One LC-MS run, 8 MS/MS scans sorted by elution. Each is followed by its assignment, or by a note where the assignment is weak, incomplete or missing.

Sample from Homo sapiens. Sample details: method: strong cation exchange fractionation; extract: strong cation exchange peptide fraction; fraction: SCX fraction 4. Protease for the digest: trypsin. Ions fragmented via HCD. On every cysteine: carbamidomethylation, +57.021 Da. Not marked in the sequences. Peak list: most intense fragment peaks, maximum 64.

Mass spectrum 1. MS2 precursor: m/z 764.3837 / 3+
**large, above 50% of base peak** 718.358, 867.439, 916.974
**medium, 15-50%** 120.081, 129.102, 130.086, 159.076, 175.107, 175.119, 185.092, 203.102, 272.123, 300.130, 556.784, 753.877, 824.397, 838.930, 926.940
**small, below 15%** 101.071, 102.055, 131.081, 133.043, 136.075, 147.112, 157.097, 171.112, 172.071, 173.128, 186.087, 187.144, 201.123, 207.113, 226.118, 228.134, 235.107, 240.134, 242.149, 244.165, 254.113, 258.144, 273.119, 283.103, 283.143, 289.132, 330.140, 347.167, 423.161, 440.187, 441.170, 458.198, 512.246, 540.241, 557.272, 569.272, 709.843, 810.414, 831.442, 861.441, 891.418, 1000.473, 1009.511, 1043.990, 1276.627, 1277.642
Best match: SANGQVGGLAPPEPADRPCAGLR with an M+1 precursor - high
Mods: only the fixed ones | Molecular formula: C95H156N32O32S | Calculated mass: 2289.1284 Da | Measured neutral mass: 2290.129 Da (M+1 peak)
Fragment matches:
| m/z | ion |
|---|---|
| 867.439 | y17 2+ |
| 718.358 | y13 2+ |
| 916.974 | y18 2+ |
| 129.102 | internal VG-CO |
| 753.877 | y14 2+ |
| 300.130 | internal NGQ |
| 838.930 | y16 2+ |
| 556.784 | y10 2+ |
| 175.119 | y1 |
| 159.076 | b2 |
| 101.071 | Q immonium |
| 458.198 | b5 |
| 330.140 | b4 |
| 171.112 | internal GL |
| 441.170 | b5-NH3 |
| 157.097 | internal VG |
| 242.149 | internal GLA |
| 810.414 | y15 2+ |
| 172.071 | internal NG |
| 131.081 | a2 |
| 1009.511 | y20 2+ |
| 540.241 | b6-NH3 |
| 709.843 | y13-NH3 2+ |
| 186.087 | internal AN |
| 557.272 | b6 |
| 273.119 | b3 |
| 133.043 | C(cam) immonium |
| 440.187 | b5-H2O |
| 228.134 | internal QV |
| 102.055 | E immonium |

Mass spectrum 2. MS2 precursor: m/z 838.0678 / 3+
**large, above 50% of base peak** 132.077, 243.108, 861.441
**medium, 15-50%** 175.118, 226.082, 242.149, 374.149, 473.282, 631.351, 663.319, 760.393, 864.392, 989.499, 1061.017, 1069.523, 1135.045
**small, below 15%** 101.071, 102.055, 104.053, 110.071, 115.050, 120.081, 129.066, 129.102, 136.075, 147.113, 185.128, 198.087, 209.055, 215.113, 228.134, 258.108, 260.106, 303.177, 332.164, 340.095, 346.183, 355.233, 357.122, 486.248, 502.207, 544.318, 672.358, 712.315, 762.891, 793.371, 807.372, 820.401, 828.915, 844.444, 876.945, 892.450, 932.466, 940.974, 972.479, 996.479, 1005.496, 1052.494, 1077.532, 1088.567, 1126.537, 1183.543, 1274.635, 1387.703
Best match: NQMQEQLDHLGEVQTESAGIQR with an M+1 precursor - high
Mods: none | Molecular formula: C102H167N33O39S | Calculated mass: 2510.1820 Da | Measured neutral mass: 2511.182 Da (M+1 peak)
Fragment matches:
| m/z | ion |
|---|---|
| 243.108 | b2 |
| 861.441 | y8 |
| 226.082 | b2-NH3 |
| 1135.045 | y20 2+ |
| 631.351 | y6 |
| 989.499 | y9 |
| 175.118 | y1 |
| 760.393 | y7 |
| 374.149 | b3 |
| 242.149 | internal QL |
| 473.282 | y4 |
| 1069.523 | y19 2+ |
| 1061.017 | y19-NH3 2+ |
| 544.318 | y5 |
| 1005.496 | y18 2+ |
| 1274.635 | y12 |
| 104.053 | M immonium |
| 101.071 | Q immonium |
| 1088.567 | y10 |
| 303.177 | y2 |
| 228.134 | internal VQ |
| 932.466 | y17-NH3 2+ |
| 1126.537 | y20-NH3 2+ |
| 486.248 | y9-H2O 2+ |
| 820.401 | y15 2+ |
| 762.891 | y14 2+ |
| 712.315 | b12 2+ |
| 357.122 | b3-NH3 |
| 258.108 | internal QE |
| 876.945 | y16 2+ |
| 940.974 | y17 2+ |
| 1387.703 | y13 |
| 215.113 | a2 |
| 502.207 | b4 |
| 260.106 | internal QM |
| 110.071 | H immonium |
| 972.479 | y9-NH3 |
| 102.055 | E immonium |
| 129.066 | internal AG |

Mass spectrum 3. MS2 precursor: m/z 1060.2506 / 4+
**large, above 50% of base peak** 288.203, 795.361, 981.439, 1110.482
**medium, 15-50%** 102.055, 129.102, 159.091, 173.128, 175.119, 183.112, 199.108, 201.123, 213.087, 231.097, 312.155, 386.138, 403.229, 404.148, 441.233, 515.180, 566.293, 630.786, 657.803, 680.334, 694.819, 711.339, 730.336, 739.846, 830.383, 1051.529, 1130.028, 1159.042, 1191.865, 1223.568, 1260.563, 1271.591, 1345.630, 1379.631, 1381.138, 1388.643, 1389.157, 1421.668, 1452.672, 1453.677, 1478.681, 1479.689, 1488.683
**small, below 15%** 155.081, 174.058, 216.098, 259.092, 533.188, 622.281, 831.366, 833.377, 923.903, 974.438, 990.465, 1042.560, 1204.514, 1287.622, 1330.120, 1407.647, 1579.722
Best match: VTEEENKGSGTGVAGASDTTIKPNAENTGPTLEWDNYDLR with an M+1 precursor - moderate or VTEEENKGSGTGVAGASDTTIKPN(+0.98)AENTGPTLEWDNYDLR - very low or VTEEENKGSGTGVAGASDTTIKPNAEN(+0.98)TGPTLEWDNYDLR - very low
Measured neutral mass: 4236.973 Da (M+1 peak)
Fragment matches (first sequence):
| m/z | ion |
|---|---|
| 981.439 | y7 |
| 288.203 | y2 |
| 1110.482 | y8 |
| 795.361 | y6 |
| 680.334 | y5 |
| 711.339 | y11 2+ |
| 1421.668 | y11 |
| 175.119 | y1 |
| 201.123 | b2 |
| 1223.568 | y9 |
| 173.128 | a2 |
| 1479.689 | y12 13C |
| 102.055 | E immonium |
| 403.229 | y3 |
| 312.155 | b3-H2O |
| 566.293 | y4 |
| 159.091 | W immonium |
| 739.846 | y12 2+ |
| 183.112 | b2-H2O |
| 830.383 | b7 |
| 213.087 | internal TE-H2O |
| 1478.681 | y12 |
| 199.108 | internal PT |
| 441.233 | internal PTLE |
| 231.097 | internal TE |
| 974.438 | b9 |
| 216.098 | internal NT |
| 155.081 | internal GP |
| 1579.722 | y13 |
| 259.092 | internal EE |

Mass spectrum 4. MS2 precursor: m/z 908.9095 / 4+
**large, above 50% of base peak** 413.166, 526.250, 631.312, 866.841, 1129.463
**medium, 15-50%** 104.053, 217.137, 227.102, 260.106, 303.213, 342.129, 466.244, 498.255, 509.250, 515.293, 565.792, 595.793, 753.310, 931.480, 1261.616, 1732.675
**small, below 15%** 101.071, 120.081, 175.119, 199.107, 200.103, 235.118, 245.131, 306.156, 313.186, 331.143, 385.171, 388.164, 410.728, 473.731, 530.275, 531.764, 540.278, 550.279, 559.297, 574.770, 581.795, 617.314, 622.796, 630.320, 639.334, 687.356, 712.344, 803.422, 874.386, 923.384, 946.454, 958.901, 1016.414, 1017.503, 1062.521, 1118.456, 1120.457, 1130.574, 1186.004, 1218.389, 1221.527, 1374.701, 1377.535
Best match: MLPHAPGVQMQAIPEDAIPEESGDEDEDDPDKR with an M+1 precursor - high
Mods: none | Molecular formula: C151H235N41O59S2 | Calculated mass: 3630.6090 Da | Measured neutral mass: 3631.609 Da (M+1 peak)
Fragment matches:
| m/z | ion |
|---|---|
| 1129.463 | y20 2+ |
| 866.841 | y15 2+ |
| 413.166 | internal PEDA |
| 631.312 | b12 2+ |
| 526.250 | internal PEDAI |
| 303.213 | y2 |
| 515.293 | y4 |
| 342.129 | internal PED |
| 1732.675 | y15 |
| 595.793 | b11 2+ |
| 931.480 | b9 |
| 753.310 | y20 3+ |
| 104.053 | M immonium |
| 217.137 | a2 |
| 1261.616 | b12 |
| 260.106 | internal QM |
| 466.244 | b9 2+ |
| 227.102 | internal PE |
| 1374.701 | b13 |
| 550.279 | b5 |
| 803.422 | b8 |
| 245.131 | b2 |
| 175.119 | y1 |
| 101.071 | Q immonium |
| 331.143 | internal MQA |
| 630.320 | y5 |
| 531.764 | b10 2+ |
| 1062.521 | b10 |
| 235.118 | internal PH |
| 1186.004 | y21 2+ |
| 199.107 | internal PE-CO |
| 1016.414 | y18 2+ |
| 958.901 | y17 2+ |
| 622.796 | b12-NH3 2+ |
| 1118.456 | y9 |
| 200.103 | internal QA |
| 1221.527 | y22 2+ |
| 923.384 | y16 2+ |
| 1120.457 | y20-H2O 2+ |
| 388.164 | internal QMQ |
| 874.386 | y7 |
| 1377.535 | y12 |
| 559.297 | internal PHAPGV |
| 306.156 | internal PHA |
| 313.186 | internal QAI |

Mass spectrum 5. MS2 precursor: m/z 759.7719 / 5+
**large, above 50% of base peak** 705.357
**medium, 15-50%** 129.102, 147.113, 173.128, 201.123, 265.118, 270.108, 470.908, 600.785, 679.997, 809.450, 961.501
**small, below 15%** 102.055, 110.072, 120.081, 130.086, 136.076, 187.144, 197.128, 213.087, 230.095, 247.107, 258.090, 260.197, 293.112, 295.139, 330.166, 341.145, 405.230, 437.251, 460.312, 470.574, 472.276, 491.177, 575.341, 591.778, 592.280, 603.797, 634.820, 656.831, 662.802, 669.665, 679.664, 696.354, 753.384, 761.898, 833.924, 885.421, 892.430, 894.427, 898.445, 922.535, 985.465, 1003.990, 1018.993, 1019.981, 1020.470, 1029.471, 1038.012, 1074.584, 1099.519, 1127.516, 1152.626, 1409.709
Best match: EYTDLEVSHKSEIANAPDGAGSLPCTELPHDLSLK with an M+1 precursor - high
Mods: only the fixed ones | Molecular formula: C163H257N43O59S | Calculated mass: 3792.8152 Da | Measured neutral mass: 3793.823 Da (M+1 peak)
Fragment matches:
| m/z | ion |
|---|---|
| 705.357 | y12 2+ |
| 809.450 | y7 |
| 173.128 | internal SL-CO |
| 147.113 | y1 |
| 201.123 | internal SL |
| 470.908 | y12 3+ 13C |
| 129.102 | y1-H2O |
| 265.118 | a2 |
| 270.108 | internal PDG |
| 258.090 | internal PC |
| 470.574 | y12 3+ |
| 136.076 | Y immonium |
| 213.087 | internal PD |
| 669.665 | y19 3+ |
| 1409.709 | y12 |
| 885.421 | b16-H2O 2+ |
| 260.197 | y2 |
| 1127.516 | b22-H2O 2+ |
| 110.072 | H immonium |
| 833.924 | y15 2+ |
| 761.898 | y13 2+ |
| 753.384 | y13-NH3 2+ |
| 293.112 | b2 |
| 130.086 | y1-NH3 |
| 460.312 | y4 |
| 1152.626 | y10 |
| 491.177 | b4-H2O |
| 1020.470 | b19-NH3 2+ |
| 1003.990 | y19 2+ |
| 230.095 | internal PC-CO |
| 696.354 | y12-H2O 2+ |
| 405.230 | y7 2+ |
| 330.166 | internal TDL |
| 894.427 | b16 2+ |
| 656.831 | y11 2+ |
| 102.055 | a1 |
| 922.535 | y8 |
| 341.145 | internal APDG |
| 575.341 | y5 |

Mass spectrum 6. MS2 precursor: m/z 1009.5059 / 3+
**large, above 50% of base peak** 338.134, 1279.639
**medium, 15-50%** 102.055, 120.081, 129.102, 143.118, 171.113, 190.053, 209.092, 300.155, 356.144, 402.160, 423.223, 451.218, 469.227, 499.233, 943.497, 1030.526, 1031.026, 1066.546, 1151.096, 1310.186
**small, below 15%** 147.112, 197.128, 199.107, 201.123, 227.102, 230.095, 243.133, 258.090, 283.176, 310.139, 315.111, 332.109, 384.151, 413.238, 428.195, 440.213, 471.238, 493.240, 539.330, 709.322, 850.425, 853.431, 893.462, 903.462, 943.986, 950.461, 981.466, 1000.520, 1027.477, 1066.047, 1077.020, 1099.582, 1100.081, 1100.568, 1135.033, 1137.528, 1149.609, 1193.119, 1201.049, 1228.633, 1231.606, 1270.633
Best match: EPELPCGLAPAVSREPVICTPVSSGFEK - high
Mods: only the fixed ones | Molecular formula: C132H212N34O43S2 | Calculated mass: 3025.4889 Da | Measured neutral mass: 3025.496 Da
Fragment matches:
| m/z | ion |
|---|---|
| 338.134 | b3-H2O |
| 1279.639 | y24 2+ |
| 1031.026 | y19 2+ 13C |
| 102.055 | a1 |
| 1066.546 | y20 2+ 13C |
| 1030.526 | y19 2+ |
| 499.233 | internal PCGLA |
| 423.223 | y3 |
| 209.092 | b2-H2O |
| 1151.096 | y22 2+ |
| 171.113 | internal GL |
| 451.218 | b4-H2O |
| 469.227 | b4 |
| 356.144 | b3 |
| 129.102 | y1-H2O |
| 143.118 | internal GL-CO |
| 120.081 | F immonium |
| 853.431 | y15 2+ |
| 1066.047 | y20 2+ |
| 243.133 | internal EL |
| 258.090 | internal PC |
| 197.128 | internal PV |
| 227.102 | b2 |
| 428.195 | internal LPCG |
| 147.112 | y1 |
| 230.095 | internal PC-CO |
| 315.111 | internal PCG |
| 850.425 | y8 |
| 199.107 | a2 |
| 1270.633 | y24-H2O 2+ |

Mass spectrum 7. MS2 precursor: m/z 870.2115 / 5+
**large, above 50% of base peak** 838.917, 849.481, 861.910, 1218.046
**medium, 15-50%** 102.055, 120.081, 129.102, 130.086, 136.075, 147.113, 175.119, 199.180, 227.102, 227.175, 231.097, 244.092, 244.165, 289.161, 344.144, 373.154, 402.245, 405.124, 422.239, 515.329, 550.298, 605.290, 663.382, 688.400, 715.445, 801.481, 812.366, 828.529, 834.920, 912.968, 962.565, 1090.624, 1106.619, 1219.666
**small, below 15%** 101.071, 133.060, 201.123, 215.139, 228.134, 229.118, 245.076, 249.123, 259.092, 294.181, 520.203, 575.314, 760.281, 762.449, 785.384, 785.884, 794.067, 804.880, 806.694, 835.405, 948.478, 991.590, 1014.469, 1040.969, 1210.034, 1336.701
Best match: EEKDGELNVLDDILTEVPEQDDELYNPESEQDKNEKK - low
Measured neutral mass: 4346.021 Da
Fragment matches:
| m/z | ion |
|---|---|
| 1218.046 | y20 2+ |
| 129.102 | y1-H2O |
| 812.366 | y20 3+ |
| 102.055 | a1 |
| 147.113 | y1 |
| 136.075 | Y immonium |
| 231.097 | a2 |
| 344.144 | internal LDD |
| 130.086 | y1-NH3 |
| 101.071 | Q immonium |
| 1014.469 | b9 |
| 259.092 | b2 |
| 1040.969 | y17 2+ |
| 804.880 | y13 2+ |

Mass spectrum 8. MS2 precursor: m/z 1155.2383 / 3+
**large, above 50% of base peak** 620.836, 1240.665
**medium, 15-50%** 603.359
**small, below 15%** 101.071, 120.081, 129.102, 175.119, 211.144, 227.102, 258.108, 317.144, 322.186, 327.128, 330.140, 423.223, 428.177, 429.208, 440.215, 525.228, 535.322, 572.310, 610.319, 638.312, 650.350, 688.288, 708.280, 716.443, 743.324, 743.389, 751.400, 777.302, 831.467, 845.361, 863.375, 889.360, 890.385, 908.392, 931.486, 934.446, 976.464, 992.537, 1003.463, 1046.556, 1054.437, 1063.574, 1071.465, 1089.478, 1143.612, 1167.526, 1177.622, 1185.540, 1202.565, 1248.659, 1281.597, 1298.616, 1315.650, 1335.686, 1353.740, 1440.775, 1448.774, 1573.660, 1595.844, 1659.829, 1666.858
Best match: NSQVGSDNSSILLFDSTQESLPPSQDIPAIFR with an M+1 precursor - high
Mods: none | Molecular formula: C150H236N40O54 | Calculated mass: 3461.6951 Da | Measured neutral mass: 3462.693 Da (M+1 peak)
Fragment matches:
| m/z | ion |
|---|---|
| 620.836 | y11 2+ |
| 1240.665 | y11 |
| 603.359 | y5 |
| 322.186 | y2 |
| 120.081 | F immonium |
| 330.140 | b3 |
| 429.208 | b4 |
| 175.119 | y1 |
| 716.443 | y6 |
| 1143.612 | y10 |
| 101.071 | Q immonium |
| 525.228 | internal PPSQD |
| 1202.565 | b12 |
| 1071.465 | b11-H2O |
| 572.310 | y10 2+ |
| 1315.650 | b13 |
| 258.108 | internal QE |
| 831.467 | y7 |
| 1440.775 | y13 |
| 1089.478 | b11 |
| 1298.616 | b13-NH3 |
| 1185.540 | b12-NH3 |
| 889.360 | b9 |
| 1353.740 | y12 |
| 1046.556 | y9 |
| 211.144 | internal LP |
| 688.288 | b7 |
| 317.144 | internal STQ |
| 428.177 | internal PSQD |
Probably co-isolated: LTADDEAFLSANAGAILSQFEK, 2+, precursor 1156.08. Ions: y3 423.223, y5 638.312, y6 751.400, b8 863.375, b9 976.464, y9 992.537, y10 1063.574, y11 1177.622, y12 1248.659, y13 1335.686, y14 1448.774, y15 1595.844